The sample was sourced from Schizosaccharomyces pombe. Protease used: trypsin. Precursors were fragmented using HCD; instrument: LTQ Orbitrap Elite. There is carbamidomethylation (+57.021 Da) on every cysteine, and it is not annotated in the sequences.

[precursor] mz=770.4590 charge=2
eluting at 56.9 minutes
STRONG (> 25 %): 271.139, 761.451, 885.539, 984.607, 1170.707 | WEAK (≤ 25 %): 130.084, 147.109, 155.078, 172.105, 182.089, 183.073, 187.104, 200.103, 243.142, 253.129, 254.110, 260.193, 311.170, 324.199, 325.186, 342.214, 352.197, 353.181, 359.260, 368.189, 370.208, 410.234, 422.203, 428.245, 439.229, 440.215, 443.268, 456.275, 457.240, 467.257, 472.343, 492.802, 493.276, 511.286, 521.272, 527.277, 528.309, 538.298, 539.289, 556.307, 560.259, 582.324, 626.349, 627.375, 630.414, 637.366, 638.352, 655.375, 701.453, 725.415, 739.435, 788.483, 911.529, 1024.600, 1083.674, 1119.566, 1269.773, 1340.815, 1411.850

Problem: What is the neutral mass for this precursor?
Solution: From (m/z − 1.00728) × 2 we get 1538.903 Da.

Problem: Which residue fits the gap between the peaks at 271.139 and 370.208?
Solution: Observed 99.069, residue mass 99.068, matched to valine (V).

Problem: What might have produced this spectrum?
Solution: QAAVSVVPSASALVIK (high, 99%)

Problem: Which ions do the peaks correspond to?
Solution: 260.193 (y2); 359.260 (y3); 472.343 (y4); 630.414 (y6); 701.453 (y7); 788.483 (y8); 885.539 (y9); 443.268 (y9^2); 984.607 (y10); 492.802 (y10^2); 1083.674 (y11); 1170.707 (y12); 1269.773 (y13); 1340.815 (y14); 1411.850 (y15); 200.103 (b2); 271.139 (b3); 370.208 (b4); 457.240 (b5); 556.307 (b6); 655.375 (b7); 130.084 (y1-NH3); 183.073 (b2-NH3); 253.129 (b3-H2O); 254.110 (b3-NH3); 352.197 (b4-H2O); 353.181 (b4-NH3); 439.229 (b5-H2O); 440.215 (b5-NH3); 538.298 (b6-H2O); 637.366 (b7-H2O); 638.352 (b7-NH3); 172.105 (a2); 243.142 (a3); 342.214 (a4); 528.309 (a6); 761.451 (p-H2O^2)

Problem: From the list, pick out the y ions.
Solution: y2, y3, y4, y6, y7, y8, y9, y10, y11, y12, y13, y14 and y15.